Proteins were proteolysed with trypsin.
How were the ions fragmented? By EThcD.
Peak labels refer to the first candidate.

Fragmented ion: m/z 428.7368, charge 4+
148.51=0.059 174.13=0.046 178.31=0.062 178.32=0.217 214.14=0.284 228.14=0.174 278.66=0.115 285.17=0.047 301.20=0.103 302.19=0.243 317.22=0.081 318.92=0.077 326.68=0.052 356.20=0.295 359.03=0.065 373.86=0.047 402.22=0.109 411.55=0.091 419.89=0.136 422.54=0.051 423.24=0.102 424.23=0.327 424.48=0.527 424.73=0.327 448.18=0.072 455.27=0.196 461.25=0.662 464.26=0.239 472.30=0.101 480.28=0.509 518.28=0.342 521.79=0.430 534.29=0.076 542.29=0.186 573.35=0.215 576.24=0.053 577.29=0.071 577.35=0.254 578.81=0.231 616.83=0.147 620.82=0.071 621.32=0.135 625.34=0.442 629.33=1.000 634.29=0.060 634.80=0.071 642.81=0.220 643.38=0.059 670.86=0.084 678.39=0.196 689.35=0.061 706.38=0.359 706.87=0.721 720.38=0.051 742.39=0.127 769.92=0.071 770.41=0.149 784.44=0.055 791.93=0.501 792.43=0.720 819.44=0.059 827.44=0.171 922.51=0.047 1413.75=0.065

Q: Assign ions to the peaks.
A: y3 +AVK 317.22, y4 +Y 480.28, y9^2 521.79, y10^2 +N 578.81, y11^2 +T 629.33, y11^3 419.89, z3 +AVK 301.20, z4 +Y 464.26, z5 +L 577.35, z6 +T 678.39, z7 +N 792.43, z11^2 621.32, z12^2 +V 670.86, z13^2 +A 706.38, z14^2 +Q 770.41, b2 +RQ 285.17, b3 +A 356.20, b4 +V 455.27, b4^2 228.14, b5^2 +T 278.66, b10^3 373.86, b11^2 +L 616.83, b11^3 411.55, c1 +R 174.13, c2 +Q 302.19, c4 +AV 472.30, c5 +T 573.35, c7 +NP 784.44, c8^2 +H 461.25, c9^2 +N 518.28, c11^2 +TL 625.34, c12^2 +Y 706.87, c13^2 +A 742.39, c14^2 +V 791.93, y11-NH3^2 620.82, b6-H2O^2 326.68, b12-H2O^2 689.35, precursor-H2O^4 424.23, precursor-NH3^4 424.48, precursor-NH3^4+i 424.73

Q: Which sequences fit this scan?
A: RQAVTNPHNTLYAVK
Confidence: very strong

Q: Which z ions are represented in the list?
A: z3, z4, z5, z6, z7, z11, z12, z13 and z14.

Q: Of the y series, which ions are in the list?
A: y3, y4, y9, y10 and y11.

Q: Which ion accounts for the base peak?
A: The peak at m/z 629.33 belongs to y11^2, i.e. the last 11 residues (TNPHNTLYAVK), charge 2+.

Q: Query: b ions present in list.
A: b2, b3, b4, b5, b10 and b11.